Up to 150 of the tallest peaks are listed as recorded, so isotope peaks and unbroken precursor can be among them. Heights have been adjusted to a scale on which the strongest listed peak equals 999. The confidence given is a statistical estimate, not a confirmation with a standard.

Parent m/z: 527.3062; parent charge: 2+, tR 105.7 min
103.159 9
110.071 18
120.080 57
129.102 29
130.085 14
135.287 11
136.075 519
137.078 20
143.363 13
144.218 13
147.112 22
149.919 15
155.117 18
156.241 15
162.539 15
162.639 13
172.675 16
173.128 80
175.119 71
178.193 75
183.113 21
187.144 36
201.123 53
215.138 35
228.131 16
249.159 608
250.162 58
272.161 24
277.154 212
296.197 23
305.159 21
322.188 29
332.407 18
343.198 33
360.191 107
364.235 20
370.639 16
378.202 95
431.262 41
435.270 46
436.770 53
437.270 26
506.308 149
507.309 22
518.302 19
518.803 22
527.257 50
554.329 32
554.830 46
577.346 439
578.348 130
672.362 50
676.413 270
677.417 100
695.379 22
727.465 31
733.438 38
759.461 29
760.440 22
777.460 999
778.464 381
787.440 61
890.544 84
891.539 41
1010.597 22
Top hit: YLTVAAIFR
Reliability: very high
Monoisotopic mass: 1052.6019 Da | Precursor mass error: -3.8 ppm | Share of listed intensity explained: 85% | Bonds covered: 8 of 8 | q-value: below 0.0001 | Observed mass: 1052.598 Da | Stretches of unproven order: none
Annotation: y1 (175.119) | y2 (322.188) | y3 (435.270) | y4 (506.308) | y5 (577.346) | y6 (676.413) | y7 (777.460) | y8 (890.544) | b2 (277.154) | b3 (378.202) | y2-NH3 (305.159) | y7-NH3 (760.440) | y8-H2O²⁺ (436.770) | b3-H2O (360.191) | a2 (249.159) | precursor-H2O²⁺ (518.302) | internal-TV-CO (173.128) | internal-TV-H2O (183.113) | internal-LT-CO (187.144) | internal-TV (201.123) | internal-LT (215.138) | internal-TVA (272.161) | internal-TVAA (343.198) | imm F (120.080) | imm Y (136.075) | imm Y 13C (137.078) | a2 13C (250.162) | y8-H2O²⁺ 13C (437.270) | y4 13C (507.309) | precursor-H2O²⁺ 13C (518.803) | y5 13C (578.348) | y6 13C (677.417) | y7 13C (778.464)

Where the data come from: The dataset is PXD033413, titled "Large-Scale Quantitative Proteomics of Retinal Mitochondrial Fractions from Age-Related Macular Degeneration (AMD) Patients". The specimen is from Homo sapiens. Sample details: material: retinal pigment epithelium, organelle-enriched fraction; clinical group: early AMD (Minnesota Grading System stage 2). Enzyme used for proteolysis: trypsin. Spectra were acquired on Orbitrap Fusion Lumos.